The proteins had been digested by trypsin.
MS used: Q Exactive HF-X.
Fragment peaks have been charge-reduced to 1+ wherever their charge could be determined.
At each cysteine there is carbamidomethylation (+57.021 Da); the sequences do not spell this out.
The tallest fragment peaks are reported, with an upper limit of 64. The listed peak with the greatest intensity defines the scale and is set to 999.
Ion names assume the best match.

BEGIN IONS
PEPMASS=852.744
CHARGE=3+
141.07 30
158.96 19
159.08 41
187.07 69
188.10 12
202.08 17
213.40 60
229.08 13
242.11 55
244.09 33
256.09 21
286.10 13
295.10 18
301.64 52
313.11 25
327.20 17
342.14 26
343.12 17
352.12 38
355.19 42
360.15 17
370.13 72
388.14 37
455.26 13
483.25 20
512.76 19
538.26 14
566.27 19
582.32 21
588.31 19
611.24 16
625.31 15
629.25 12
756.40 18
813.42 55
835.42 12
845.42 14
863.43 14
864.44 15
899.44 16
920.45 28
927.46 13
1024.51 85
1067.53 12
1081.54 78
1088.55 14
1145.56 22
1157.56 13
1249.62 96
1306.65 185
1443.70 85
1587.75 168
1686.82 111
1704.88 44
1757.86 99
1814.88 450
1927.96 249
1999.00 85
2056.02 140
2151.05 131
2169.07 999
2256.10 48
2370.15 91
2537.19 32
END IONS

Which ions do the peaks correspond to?
588.31 y6 | 756.40 y8 | 813.42 y9 | 927.46 y10 | 1024.51 y11 | 512.76 y11++ | 1081.54 y12 | 1249.62 y14 | 625.31 y14++ | 1306.65 y15 | 1443.70 y16 | 1587.75 y18 | 1686.82 y19 | 1757.86 y20 | 1814.88 y21 | 1927.96 y22 | 1999.00 y23 | 2056.02 y24 | 2169.07 y25 | 2256.10 y26 | 2370.15 y28 | 187.07 b2 | 244.09 b3 | 388.14 b5 | 629.25 b8 | 2151.05 y25-H2O | 370.13 b5-H2O | 611.24 b8-H2O | 159.08 a2 | 360.15 a5 | 202.08 internal GGS | 242.11 internal P[Oxidation]GA | 355.19 internal P[Oxidation]GAL | 483.25 internal P[Oxidation]GALGA

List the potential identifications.
GEGGSP[Oxidation]GALGAVGSHGPAGPNGPAGTTGPR 85%

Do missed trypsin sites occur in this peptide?
Zero missed sites.

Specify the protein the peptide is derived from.
Fibrillar collagen NC1 domain-containing protein (XELAEV_18032976mg, A0A974HDI8), residues 756 to 785; number of other genes with the same peptide: 2.

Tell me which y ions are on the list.
y6, y8, y9, y10, y11, y12, y14, y15, y16, y18, y19, y20, y21, y22, y23, y24, y25, y26 and y28.

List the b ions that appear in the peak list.
b2, b3, b5 and b8.